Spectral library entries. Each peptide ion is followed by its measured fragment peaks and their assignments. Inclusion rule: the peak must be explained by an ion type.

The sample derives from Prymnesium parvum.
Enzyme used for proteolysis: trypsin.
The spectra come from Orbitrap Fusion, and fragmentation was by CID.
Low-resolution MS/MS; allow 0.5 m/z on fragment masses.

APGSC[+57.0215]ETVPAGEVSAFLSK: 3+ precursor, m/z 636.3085
234.2 80 y2+
494.2 154 y4+
514.2 72 b11++
553.3 647 y11++
565.4 206 y5+
578.8 146 b12++
630.3 266 precursor-H2O+++
652.4 516 y6+
671.8 135 b14++
698.4 89 b15-H2O++
703.3 83 b7+
707.4 150 b15++
751.4 154 y7+
784.4 99 b8-H2O+
802.4 999 b8+
837.4 179 b17++
880.5 118 y8+
1008.5 61 y10+
1156.4 165 b12+
Posterior probability: 0.99

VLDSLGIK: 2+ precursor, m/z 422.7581
147.1 16 y1+
185.1 424 a2+
213.2 368 b2+
317.2 22 y3+
328.3 40 b3+
517.3 42 y5+
518.3 12 y5+ M+1
632.4 999 y6+
633.4 454 y6+ M+1
698.4 19 b7+
745.5 106 y7+
746.5 58 y7+ M+1
Posterior probability: 0.99

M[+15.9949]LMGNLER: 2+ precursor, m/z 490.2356
175.1 62 y1+
233.1 443 a2+
261.1 488 b2+
304.2 96 y2+
360.2 24 y6++
364.1 22 a3+
392.2 358 b3+
417.3 41 y3+
418.3 15 y3+ M+1
481.3 180 precursor-H2O++
588.3 757 y5+
589.2 24 y5+ M+1
659.3 35 b6-NH3+
676.3 27 b6+
719.4 999 y6+
805.4 53 b7+
832.5 46 y7+
Posterior probability: 0.99

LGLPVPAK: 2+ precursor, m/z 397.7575
130.1 20 y1-NH3+
171.1 70 b2+
284.2 408 b3+
298.3 32 y3-NH3+
312.8 134 y6++
315.2 76 y3+
388.6 97 precursor-H2O++
480.4 56 b5+
511.4 999 y5+
624.4 81 y6+
681.4 93 y7+
Posterior probability: 0.99

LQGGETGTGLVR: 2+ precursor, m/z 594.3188
175.2 54 y1+
225.1 56 b2-NH3+
242.2 279 b2+
299.2 201 b3+
328.1 76 a4+
356.1 70 b4+
444.3 50 y4+
445.2 51 y9++
485.2 122 b5+
537.7 82 y11++
568.3 63 b6-H2O+
585.8 653 precursor-H2O++
602.3 124 y6+
703.4 136 y7+
801.5 73 b9+
889.5 71 y9+
946.5 999 y10+
947.5 454 y10+ M+1
Posterior probability: 0.99